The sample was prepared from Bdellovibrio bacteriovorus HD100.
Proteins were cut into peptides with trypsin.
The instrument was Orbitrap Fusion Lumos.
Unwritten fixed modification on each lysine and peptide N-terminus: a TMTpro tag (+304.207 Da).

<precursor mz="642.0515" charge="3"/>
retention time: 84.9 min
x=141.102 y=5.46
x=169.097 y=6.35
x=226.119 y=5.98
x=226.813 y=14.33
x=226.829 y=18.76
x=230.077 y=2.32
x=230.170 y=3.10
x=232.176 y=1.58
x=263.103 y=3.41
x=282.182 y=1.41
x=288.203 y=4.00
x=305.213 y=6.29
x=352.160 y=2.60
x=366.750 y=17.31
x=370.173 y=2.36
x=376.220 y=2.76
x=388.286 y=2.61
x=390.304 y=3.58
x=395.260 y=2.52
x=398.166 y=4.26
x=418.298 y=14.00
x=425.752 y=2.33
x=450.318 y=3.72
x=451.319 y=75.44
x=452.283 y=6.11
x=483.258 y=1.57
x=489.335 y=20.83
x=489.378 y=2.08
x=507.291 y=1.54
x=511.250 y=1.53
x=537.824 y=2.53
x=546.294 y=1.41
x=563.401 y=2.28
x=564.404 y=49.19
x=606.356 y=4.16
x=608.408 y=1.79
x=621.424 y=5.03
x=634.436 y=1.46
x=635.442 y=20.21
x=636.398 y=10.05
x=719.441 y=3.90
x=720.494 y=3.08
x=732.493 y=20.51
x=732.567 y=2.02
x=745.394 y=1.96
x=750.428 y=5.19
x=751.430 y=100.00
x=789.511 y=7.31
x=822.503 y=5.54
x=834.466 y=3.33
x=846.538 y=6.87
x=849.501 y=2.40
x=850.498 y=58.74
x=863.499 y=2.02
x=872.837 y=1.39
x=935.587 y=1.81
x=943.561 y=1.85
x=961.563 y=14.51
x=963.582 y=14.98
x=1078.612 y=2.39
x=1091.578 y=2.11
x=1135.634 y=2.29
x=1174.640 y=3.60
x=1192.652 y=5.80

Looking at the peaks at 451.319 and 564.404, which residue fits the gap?
The separation is 113.085, consistent with leucine or isoleucine (L/I) at residue mass 113.084.

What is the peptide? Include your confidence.
FPGIDQELVGIK - secure, 99%

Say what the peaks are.
- intact tag, 305.213
- y(1), 451.319
- b(1), 452.283
- int(PGIDQ), 511.250
- y(2), 564.404
- b(3), 606.356
- y(3), 621.424
- b(4), 719.441
- y(4), 720.494
- b(5), 834.466
- b(7), 1091.578
Looks chimeric with: LAFDVINGGPALK (3+, m/z 641.72): b(2) 489.335, y(3) 635.442, y(4) 732.493, b(4) 751.430, y(5) 789.511, y(6) 846.538, b(5) 850.498, b(6) 963.582